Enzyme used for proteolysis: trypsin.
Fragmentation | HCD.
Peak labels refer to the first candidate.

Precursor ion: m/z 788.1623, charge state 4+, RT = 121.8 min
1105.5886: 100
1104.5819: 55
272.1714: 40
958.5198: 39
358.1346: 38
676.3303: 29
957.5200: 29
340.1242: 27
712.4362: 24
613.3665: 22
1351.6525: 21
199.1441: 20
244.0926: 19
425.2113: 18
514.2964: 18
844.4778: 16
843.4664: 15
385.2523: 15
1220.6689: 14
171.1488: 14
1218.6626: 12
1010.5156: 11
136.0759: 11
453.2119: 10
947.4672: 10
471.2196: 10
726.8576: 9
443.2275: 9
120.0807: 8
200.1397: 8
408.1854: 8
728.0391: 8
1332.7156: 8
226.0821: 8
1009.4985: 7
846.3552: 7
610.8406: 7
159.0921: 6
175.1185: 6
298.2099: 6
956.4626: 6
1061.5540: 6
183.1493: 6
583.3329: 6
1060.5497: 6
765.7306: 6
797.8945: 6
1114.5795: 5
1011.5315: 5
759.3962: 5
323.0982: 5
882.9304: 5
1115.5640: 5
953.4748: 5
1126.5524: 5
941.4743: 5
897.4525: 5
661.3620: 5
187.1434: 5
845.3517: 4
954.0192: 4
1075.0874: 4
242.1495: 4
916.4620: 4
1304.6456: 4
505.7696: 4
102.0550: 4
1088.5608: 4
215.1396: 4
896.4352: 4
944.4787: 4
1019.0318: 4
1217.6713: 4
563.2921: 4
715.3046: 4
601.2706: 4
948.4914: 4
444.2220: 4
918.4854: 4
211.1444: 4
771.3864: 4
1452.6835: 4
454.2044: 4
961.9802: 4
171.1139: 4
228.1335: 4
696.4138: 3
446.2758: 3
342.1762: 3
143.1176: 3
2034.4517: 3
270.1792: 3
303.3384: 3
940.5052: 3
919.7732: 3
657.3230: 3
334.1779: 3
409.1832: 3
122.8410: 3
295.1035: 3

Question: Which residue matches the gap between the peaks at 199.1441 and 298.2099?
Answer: With a residue mass of 99.0684, valine (V) matches the gap of 99.0658.

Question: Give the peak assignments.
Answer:
| m/z | ion |
|---|---|
| 175.1185 | y1 |
| 446.2758 | y4 |
| 583.3329 | y5 |
| 696.4138 | y6 |
| 505.7696 | y9++ |
| 563.2921 | y10++ |
| 1351.6525 | y12 |
| 676.3303 | y12++ |
| 1452.6835 | y13 |
| 726.8576 | y13++ |
| 797.8945 | y15++ |
| 882.9304 | y17++ |
| 961.9802 | y19++ |
| 199.1441 | b2 |
| 298.2099 | b3 |
| 661.3620 | b6 |
| 1114.5795 | b10 |
| 953.4748 | y19-NH3++ |
| 514.2964 | b5-H2O |
| 171.1488 | a2 |
| 102.0550 | immonium E |
| 136.0759 | immonium Y |
| 159.0921 | immonium W |

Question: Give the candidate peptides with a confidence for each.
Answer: VVVAYEPVWAIGTGLAATPEDAQDIHASIR
Match confidence: 99%
Other contenders: none in contention

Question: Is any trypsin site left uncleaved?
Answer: Zero missed sites.

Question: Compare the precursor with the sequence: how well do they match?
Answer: The calculated m/z comes out at 788.1621, for an error of +0.2 ppm.